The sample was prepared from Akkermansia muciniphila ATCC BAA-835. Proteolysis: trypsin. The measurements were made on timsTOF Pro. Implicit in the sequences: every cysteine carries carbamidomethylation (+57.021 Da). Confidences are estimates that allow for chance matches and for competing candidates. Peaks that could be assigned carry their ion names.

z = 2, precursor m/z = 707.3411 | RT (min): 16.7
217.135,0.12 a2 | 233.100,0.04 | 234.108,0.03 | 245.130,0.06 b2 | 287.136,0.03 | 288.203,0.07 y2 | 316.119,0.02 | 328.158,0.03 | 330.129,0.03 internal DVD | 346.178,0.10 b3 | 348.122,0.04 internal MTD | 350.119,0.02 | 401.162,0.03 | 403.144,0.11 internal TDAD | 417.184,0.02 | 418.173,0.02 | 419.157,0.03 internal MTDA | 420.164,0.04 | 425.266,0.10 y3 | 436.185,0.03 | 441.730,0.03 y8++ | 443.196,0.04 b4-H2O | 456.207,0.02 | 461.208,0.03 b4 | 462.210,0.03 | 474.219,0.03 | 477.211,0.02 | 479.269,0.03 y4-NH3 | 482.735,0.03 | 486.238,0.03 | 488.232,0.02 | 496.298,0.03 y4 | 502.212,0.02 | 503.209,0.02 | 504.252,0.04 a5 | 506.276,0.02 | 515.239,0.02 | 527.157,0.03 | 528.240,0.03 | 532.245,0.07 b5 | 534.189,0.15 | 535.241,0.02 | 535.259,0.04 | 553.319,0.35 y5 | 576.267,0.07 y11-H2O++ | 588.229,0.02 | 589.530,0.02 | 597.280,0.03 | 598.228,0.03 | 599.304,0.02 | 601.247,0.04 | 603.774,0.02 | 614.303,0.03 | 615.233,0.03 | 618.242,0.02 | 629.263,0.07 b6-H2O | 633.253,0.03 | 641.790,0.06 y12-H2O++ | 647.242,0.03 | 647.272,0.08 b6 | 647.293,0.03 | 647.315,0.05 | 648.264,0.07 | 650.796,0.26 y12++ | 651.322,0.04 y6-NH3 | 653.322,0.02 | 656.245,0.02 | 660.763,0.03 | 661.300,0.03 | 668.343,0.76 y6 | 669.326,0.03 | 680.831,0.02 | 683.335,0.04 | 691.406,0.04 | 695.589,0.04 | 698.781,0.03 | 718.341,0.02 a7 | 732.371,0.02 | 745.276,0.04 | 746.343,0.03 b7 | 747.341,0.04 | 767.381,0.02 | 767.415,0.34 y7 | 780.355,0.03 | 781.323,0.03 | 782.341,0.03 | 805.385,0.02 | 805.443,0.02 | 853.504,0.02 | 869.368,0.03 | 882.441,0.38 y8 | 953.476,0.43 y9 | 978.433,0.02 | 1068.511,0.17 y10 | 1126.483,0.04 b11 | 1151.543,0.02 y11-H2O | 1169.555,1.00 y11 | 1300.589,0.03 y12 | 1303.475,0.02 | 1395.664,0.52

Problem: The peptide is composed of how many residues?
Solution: Residues: 13.

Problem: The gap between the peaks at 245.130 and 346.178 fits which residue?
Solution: Observed difference: 101.048. Matching residue: threonine (T). Residue mass: 101.048.

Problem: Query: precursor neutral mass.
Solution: 1412.668 Da [(m/z − 1.00728) × 2].

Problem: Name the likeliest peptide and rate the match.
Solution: IMTDADVDGAHIR
Probability: 99%
Alternatives: none

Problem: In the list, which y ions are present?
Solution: y2, y3, y4, y5, y6, y7, y8, y9, y10, y11 and y12.